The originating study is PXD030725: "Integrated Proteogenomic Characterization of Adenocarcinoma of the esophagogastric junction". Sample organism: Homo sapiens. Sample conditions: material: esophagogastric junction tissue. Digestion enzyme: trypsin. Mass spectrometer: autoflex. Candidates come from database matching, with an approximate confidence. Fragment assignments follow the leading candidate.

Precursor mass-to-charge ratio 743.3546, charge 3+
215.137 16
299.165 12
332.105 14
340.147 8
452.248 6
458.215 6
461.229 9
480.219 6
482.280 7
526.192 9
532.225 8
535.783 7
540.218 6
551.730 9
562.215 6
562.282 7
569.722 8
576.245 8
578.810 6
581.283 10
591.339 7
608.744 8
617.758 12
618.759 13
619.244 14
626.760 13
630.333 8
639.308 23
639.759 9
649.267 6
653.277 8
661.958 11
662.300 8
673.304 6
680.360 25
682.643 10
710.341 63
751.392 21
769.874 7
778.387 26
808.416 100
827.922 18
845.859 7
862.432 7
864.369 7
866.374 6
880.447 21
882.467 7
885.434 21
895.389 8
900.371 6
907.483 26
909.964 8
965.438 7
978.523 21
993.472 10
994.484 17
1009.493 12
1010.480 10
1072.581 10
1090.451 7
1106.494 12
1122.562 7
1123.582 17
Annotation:
y5 639.308
y6 +A 710.341
y8 +AV 880.447
y9 +E 1009.493
y14 2+ 778.387
y15 2+ +V 827.922
y16 2+ +D 885.434
y18 2+ +SE 993.472
b6 673.304
b10 1106.494
y8-H2O 862.432
y14-NH3 2+ 769.874
a2 215.137
internal-SED 332.105
Likeliest peptide: LESEDVSQAFLEAVAEEKPH, 90%
Modified residues: none
Chemical formula: C97H150N24O36
Mass error: -10.1 ppm
Intensity explained: 30%
Cleavages seen: 9 of 19
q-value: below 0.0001
Protein: Isoform Del-1790 of Myosin light chain kinase, smooth muscle (MYLK, Q15746-6)
Organism: Homo sapiens
Measured neutral mass: 2227.042 Da
Peptide ends: one end was not made by the enzyme
Order not fixed by the main ion series: L1-E2, S3-E4, S7-F10, A13-V14, E16-H20